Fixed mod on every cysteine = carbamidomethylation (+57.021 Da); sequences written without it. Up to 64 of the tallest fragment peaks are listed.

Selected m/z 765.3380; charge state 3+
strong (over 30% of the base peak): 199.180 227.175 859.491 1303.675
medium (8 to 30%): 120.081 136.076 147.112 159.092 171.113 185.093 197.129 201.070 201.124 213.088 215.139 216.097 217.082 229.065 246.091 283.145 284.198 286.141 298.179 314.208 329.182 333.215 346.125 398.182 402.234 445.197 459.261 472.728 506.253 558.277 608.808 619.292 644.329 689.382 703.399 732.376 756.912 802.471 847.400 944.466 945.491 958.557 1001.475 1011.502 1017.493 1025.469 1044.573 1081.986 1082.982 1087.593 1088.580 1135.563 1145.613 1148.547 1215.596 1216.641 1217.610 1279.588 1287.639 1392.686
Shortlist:
* MNGDSPYHIMFGPDICGPGTK, 0.99
Modifications: only the fixed ones | Molecular formula: C99H148N26O31S3 | Calculated mass: 2292.9966 Da | Error: -1.9 ppm | Bonds covered: 13 of 20 | Measured neutral mass: 2292.992 Da | Residues whose order the peaks leave open: G3-H8, P18-T20
Interpreted peaks: 120.081 is Imm-F, 136.076 is Imm-Y, 147.112 is y1, 229.065 is b2-17, 246.091 is b2, 398.182 is internal PYH, 402.234 is y4, 459.261 is y5, 472.728 is y9^2, 619.292 is y6, 732.376 is y7, 847.400 is y8, 944.466 is y9, 1001.475 is y10, 1081.986 is y20^2, 1148.547 is y11, 1279.588 is y12, 1392.686 is y13

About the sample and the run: The sample was digested using trypsin. Recorded with HCD fragmentation (instrument: LTQ Orbitrap).